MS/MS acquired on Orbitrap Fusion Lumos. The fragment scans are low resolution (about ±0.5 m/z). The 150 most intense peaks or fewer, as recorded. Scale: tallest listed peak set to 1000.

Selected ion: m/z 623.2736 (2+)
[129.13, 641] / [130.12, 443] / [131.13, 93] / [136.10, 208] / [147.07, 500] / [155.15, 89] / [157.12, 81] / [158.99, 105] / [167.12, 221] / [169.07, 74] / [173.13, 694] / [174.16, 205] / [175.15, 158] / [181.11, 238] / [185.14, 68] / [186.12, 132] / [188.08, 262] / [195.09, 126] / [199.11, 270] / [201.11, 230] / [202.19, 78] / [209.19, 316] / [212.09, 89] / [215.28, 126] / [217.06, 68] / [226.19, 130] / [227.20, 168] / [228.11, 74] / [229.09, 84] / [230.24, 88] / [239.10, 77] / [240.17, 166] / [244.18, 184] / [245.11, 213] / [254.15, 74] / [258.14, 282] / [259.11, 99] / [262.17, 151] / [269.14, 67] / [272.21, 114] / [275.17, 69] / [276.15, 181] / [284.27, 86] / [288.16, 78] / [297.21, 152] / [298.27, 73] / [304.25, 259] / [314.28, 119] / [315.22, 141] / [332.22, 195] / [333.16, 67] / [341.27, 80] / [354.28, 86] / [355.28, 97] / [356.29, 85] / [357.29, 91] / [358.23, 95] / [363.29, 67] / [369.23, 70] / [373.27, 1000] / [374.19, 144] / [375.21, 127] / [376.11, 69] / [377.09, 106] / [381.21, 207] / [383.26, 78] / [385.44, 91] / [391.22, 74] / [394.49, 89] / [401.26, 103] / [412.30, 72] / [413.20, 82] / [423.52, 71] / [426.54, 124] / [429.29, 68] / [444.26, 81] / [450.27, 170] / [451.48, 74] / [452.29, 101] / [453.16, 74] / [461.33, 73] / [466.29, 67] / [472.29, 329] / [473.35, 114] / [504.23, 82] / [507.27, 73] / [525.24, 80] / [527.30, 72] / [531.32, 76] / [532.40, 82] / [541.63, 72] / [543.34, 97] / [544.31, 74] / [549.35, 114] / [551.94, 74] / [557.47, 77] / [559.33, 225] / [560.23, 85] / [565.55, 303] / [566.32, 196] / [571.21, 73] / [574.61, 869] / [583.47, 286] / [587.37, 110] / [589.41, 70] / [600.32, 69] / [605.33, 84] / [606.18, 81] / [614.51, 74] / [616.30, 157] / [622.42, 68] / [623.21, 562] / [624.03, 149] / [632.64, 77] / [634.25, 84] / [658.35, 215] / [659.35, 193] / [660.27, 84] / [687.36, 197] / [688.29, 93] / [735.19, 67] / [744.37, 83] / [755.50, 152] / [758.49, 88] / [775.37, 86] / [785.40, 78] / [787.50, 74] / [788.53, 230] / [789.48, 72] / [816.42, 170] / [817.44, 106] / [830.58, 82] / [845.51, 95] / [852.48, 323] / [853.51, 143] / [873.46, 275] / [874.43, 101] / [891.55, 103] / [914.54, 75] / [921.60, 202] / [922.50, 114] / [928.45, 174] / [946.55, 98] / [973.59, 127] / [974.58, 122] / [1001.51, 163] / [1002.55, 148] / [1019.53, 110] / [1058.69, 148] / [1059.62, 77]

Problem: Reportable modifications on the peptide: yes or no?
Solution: The answer is yes: phosphorylation on S4.

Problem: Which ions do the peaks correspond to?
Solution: 373.27 (y3), 574.61 (p-H3PO4^2), 129.13 (y1-H2O), 147.07 (y1), 472.29 (y4), 209.19 (b2-H2O), 873.46 (b8), 199.11 (a2), 658.35 (y6), 921.60 (y9-H3PO4), 276.15 (y2), 227.20 (b2), 755.50 (y7), 374.19 (y3 M+1), 473.35 (y4 M+1), 1019.53 (y9), 587.37 (y5), 874.43 (b8 M+1), 775.37 (b8-H3PO4)

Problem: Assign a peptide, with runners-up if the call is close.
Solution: EPPS(ph)PADVPEK 99%

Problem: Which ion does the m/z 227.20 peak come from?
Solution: Ion b2 is the peak at m/z 227.20: the first 2 residues (EP), charge 1+.

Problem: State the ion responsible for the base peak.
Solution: The annotation at m/z 373.27 is y3, which stands for the last 3 residues (PEK), charge 1+.